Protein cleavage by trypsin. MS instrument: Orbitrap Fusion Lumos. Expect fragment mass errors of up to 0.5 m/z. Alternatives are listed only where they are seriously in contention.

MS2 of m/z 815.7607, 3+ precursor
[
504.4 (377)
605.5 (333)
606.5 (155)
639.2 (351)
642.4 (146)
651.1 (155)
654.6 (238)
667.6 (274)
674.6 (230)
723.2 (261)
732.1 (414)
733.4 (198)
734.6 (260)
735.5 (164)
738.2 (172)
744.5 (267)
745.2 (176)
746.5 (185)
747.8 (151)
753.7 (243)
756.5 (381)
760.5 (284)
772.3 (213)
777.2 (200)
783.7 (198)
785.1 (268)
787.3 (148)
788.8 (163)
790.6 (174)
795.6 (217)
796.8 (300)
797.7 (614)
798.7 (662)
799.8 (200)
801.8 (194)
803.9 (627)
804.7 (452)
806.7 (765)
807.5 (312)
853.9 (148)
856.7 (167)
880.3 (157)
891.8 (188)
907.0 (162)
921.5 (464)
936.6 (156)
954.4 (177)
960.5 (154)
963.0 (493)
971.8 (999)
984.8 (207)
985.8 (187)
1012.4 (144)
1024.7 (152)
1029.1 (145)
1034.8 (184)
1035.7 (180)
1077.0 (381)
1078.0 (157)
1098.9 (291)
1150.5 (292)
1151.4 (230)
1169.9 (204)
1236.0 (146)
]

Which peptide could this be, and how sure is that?
IIDAIHNGSLLEANYSETPIFK, confident

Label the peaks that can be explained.
- 504.4: y4
- 605.5: y5
- 606.5: y5 13C
- 639.2: b12²⁺
- 674.6: b13²⁺
- 734.6: y6
- 760.5: b7-NH3
- 806.7: y14²⁺
- 856.7: b16²⁺
- 971.8: b18²⁺
- 1034.8: b10
- 1077.0: b20²⁺

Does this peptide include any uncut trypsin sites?
No, none.